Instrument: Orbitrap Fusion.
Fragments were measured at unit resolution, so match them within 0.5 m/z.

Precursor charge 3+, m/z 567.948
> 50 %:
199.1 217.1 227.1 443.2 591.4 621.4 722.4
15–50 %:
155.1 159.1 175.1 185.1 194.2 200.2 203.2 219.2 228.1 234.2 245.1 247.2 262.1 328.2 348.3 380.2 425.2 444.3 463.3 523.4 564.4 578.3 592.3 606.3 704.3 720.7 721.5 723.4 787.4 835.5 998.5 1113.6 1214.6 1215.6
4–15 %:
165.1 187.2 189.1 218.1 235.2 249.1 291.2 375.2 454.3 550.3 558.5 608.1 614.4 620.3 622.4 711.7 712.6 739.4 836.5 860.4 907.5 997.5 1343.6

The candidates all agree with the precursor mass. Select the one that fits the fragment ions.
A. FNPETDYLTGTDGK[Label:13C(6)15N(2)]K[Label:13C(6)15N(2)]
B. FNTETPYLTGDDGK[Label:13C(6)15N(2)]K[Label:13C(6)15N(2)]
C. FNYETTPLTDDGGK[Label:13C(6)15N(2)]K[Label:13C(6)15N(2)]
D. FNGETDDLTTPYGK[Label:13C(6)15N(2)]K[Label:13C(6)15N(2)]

Option A: FNPETDYLTGTDGK[Label:13C(6)15N(2)]K[Label:13C(6)15N(2)]. Count of matched b and y ions: 17 for A, 10 for B, 8 for C and 7 for D.

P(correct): 99%
Interpreted peaks: 155.1 (y1); 234.2 (a2); 245.1 (b2-NH3); 262.1 (b2); 291.2 (y2); 348.3 (y3); 425.2 (b7-H2O^2); 463.3 (y4); 564.4 (y5); 608.1 (y11^2); 620.3 (b11^2); 621.4 (y6); 622.4 (y6 iso1); 704.3 (b6); 722.4 (y7); 723.4 (y7 iso1); 835.5 (y8); 836.5 (y8 iso1); 998.5 (y9); 1113.6 (y10); 1214.6 (y11); 1215.6 (y11 iso1); 1343.6 (y12)